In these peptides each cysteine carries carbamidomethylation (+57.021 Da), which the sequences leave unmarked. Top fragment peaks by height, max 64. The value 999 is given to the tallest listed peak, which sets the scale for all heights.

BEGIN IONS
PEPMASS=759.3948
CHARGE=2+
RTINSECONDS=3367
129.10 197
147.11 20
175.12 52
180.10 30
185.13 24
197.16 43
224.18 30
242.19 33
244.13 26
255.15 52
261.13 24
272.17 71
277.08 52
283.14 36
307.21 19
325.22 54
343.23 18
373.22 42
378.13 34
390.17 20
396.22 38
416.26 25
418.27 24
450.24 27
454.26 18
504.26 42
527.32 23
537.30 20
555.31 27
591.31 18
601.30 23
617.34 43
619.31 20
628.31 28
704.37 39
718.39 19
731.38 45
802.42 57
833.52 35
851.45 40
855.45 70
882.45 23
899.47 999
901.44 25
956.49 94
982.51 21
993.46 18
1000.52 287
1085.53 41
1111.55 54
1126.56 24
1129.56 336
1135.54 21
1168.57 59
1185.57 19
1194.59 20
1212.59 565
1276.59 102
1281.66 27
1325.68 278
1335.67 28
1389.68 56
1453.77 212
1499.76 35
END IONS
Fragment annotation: 175.12 y1; 224.18 b2-H2O; 242.19 b2; 255.15 y2-NH3; 261.13 internal LM[+15.9949]; 272.17 y2; 277.08 internal M[+15.9949]E; 283.14 internal PAN; 325.22 b3-CH4SO; 373.22 y3; 378.13 internal M[+15.9949]ET; 390.17 internal LM[+15.9949]E; 396.22 internal PANL; 450.24 y8²⁺; 454.26 b4-CH4SO; 504.26 y4; 555.31 b5-CH4SO; 591.31 a5; 601.30 b5-H2O; 617.34 y5; 619.31 b5; 628.31 internal PANLMT; 731.38 y6; 802.42 y7; 882.45 y8-NH3; 899.47 y8; 901.44 b8; 982.51 y9-H2O; 1000.52 y9; 1111.55 y10-H2O; 1129.56 y10; 1212.59 y11-CH4SO; 1276.59 y11; 1325.68 y12-CH4SO; 1389.68 y12
Shortlist:
* KLM[+15.9949]ETPANLMTPR	0.99
Modified residues: oxidation on M3; Elemental formula: C64H112N18O20S2; Calculated mass: 1516.7742 Da; Mass error: +0.6 ppm; Bonds covered: 12 of 12; Precursor neutral mass: 1516.775 Da

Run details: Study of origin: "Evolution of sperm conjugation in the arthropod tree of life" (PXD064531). Conditions of this sample: organism: Cuerna striata; material: spermatostyles (pooled from several males); extract: SDS-PAGE gel slice, in-gel tryptic digest; fraction: gel slice 4. The protease here was trypsin. Data were collected on Orbitrap Fusion Lumos.